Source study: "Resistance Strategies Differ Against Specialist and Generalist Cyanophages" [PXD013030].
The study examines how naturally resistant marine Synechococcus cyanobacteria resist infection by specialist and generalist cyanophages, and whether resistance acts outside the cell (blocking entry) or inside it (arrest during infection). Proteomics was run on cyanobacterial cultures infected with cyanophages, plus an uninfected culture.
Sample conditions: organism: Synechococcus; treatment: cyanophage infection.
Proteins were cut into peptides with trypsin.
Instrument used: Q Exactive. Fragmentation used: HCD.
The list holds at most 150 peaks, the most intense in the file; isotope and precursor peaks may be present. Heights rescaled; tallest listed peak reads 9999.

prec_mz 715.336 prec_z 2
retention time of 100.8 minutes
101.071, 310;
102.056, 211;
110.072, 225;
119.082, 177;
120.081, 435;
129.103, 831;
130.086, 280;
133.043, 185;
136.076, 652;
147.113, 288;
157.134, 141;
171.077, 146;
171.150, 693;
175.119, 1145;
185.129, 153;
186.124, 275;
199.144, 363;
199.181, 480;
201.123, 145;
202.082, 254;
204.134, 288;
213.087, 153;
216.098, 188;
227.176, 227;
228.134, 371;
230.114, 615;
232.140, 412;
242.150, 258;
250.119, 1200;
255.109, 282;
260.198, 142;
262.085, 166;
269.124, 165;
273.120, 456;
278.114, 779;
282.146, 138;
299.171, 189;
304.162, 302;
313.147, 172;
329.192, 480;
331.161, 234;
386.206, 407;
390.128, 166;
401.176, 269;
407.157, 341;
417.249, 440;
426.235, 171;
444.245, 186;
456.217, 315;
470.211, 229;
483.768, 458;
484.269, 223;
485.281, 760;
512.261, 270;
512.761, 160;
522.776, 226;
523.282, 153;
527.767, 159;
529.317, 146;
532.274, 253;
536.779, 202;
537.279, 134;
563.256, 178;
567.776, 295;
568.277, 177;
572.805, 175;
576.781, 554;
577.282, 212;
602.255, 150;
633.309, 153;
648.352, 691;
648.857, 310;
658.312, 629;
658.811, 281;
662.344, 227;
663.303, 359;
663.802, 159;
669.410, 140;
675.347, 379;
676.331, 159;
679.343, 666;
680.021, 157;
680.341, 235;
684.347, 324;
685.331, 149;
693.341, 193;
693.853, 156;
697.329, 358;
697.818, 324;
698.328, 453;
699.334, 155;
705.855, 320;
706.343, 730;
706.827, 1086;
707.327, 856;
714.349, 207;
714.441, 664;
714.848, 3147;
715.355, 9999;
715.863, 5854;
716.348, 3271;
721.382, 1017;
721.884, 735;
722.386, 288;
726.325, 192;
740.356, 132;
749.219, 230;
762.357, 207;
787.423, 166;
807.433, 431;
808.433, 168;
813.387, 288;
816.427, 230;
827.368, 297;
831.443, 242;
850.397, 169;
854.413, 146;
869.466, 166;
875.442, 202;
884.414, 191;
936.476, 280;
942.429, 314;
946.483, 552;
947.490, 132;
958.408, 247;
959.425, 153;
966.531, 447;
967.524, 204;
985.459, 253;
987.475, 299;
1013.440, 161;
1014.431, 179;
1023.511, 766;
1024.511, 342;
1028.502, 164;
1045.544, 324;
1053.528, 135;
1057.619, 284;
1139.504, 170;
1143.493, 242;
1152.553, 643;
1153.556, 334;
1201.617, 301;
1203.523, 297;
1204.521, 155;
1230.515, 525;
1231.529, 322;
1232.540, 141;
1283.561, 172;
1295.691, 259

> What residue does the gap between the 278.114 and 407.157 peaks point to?
The residue matching the gap of 129.043 is glutamate (E), residue mass 129.043.

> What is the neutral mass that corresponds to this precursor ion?
Neutral mass: 1428.657 Da; formula: (m/z − 1.00728) × 2.

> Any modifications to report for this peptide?
Modifications to report: none.

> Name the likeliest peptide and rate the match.
NYESEKFDIER
Estimated confidence: near certain, 99%

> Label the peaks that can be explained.
a2 250.119; y1 175.119; precursor-17^2+ 706.827; precursor-17^2+ M+1 707.327; b2 278.114; y8 1023.511; y5 679.343; Y immonium 136.076; y9 1152.553; y10^2+ 658.312; y9^2+ 576.781; y3 417.249; F immonium 120.081; y6 807.433; y8 M+1 1024.511; b3 407.157; y9 M+1 1153.556; y2 304.162; y9-18^2+ 567.776; y10^2+ M+1 658.811; y7 936.476; y8^2+ 512.261; y4 532.274; y5 M+1 680.341; y9^2+ M+1 577.282; E immonium 102.056; y9-18^2+ M+1 568.277; y6 M+1 808.433; b3-17 390.128; y8^2+ M+1 512.761

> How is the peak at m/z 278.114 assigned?
That's b2 at m/z 278.114, in other words the first 2 residues (NY), charge 1+.